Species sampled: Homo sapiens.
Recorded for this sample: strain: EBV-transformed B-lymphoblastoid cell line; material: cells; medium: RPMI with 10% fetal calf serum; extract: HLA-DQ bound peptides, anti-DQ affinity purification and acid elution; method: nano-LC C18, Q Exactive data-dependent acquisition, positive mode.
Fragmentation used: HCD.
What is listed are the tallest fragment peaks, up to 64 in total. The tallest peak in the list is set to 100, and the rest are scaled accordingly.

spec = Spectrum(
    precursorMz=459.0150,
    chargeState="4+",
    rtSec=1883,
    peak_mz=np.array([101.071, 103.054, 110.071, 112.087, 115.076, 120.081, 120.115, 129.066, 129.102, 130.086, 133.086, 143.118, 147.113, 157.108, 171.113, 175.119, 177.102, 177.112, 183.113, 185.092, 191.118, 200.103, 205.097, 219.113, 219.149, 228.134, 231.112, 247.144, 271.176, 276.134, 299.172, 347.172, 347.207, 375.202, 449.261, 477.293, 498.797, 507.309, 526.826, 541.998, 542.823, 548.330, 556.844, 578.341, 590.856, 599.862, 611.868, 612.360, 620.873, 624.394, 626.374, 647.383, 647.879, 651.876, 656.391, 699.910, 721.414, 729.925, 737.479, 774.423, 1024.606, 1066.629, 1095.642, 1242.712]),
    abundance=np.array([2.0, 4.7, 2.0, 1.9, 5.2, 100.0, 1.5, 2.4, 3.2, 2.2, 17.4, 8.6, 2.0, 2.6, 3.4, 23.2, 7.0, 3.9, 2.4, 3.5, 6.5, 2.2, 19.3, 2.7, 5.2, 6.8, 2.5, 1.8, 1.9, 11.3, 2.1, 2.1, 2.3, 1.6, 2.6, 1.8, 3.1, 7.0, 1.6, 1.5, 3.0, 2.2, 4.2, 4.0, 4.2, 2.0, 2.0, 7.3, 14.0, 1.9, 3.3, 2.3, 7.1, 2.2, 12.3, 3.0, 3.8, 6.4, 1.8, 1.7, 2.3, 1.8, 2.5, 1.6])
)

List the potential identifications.
FGAVFAGAVVAAVRWRR [99%]

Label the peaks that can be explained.
175.12 (y1 +R) | 507.31 (y8^2+) | 556.84 (y9^2+ +V) | 620.87 (y11^2+ +GA) | 656.39 (y12^2+ +A) | 729.93 (y13^2+ +F) | 205.10 (b2 +FG) | 276.13 (b3 +A) | 375.20 (b4 +V) | 157.11 (y1-H2O) | 449.26 (y7-NH3^2+) | 498.80 (y8-NH3^2+) | 548.33 (y9-NH3^2+) | 612.36 (y11-NH3^2+) | 647.88 (y12-NH3^2+) | 721.41 (y13-NH3^2+) | 177.10 (a2) | 347.21 (a4) | 101.07 (internal GA-CO) | 129.07 (internal GA) | 143.12 (internal AV-CO) | 171.11 (internal AV) | 191.12 (internal FA-CO) | 200.10 (internal AGA) | 219.11 (internal FA) | 219.15 (internal VF-CO) | 228.13 (internal GAV) | 247.14 (internal VF) | 299.17 (internal AGAV) | 347.17 (internal FAGA) | 112.09 (imm. R-NH3) | 120.08 (imm. F)

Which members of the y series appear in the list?
y1, y8, y9, y11, y12 and y13.

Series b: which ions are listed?
b2, b3 and b4.

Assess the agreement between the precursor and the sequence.
The calculated m/z comes out at 459.0153, for an error of -0.7 ppm.